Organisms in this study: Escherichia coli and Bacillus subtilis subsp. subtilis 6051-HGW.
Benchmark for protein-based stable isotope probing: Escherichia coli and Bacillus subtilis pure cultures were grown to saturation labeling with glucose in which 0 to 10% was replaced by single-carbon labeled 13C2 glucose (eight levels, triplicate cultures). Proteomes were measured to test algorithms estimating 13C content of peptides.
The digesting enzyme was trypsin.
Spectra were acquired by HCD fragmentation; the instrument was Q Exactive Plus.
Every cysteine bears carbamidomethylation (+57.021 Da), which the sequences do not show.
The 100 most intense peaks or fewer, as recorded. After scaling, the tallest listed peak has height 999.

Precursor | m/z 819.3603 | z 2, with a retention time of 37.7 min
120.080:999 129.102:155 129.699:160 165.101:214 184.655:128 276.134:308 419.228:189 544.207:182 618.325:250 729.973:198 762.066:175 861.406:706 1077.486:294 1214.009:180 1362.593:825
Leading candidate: FQGNNSEGADAQTGNK
Reliability: fairly confident, 90%
Not ruled out: none
Formula: C65H100N22O28 | Theoretical neutral mass: 1636.7077 Da | Cleavages seen: 5 of 15 | Source protein: Outer membrane porin F (ompF, P02931) | Residues: 87-102 | Species: Escherichia coli
Interpreted peaks:
120.08: immonium F
129.10: y1-H2O
276.13: b2
419.23: y4
544.21: b5-NH3
618.33: y6
861.41: y9
1077.49: y11
1362.59: y14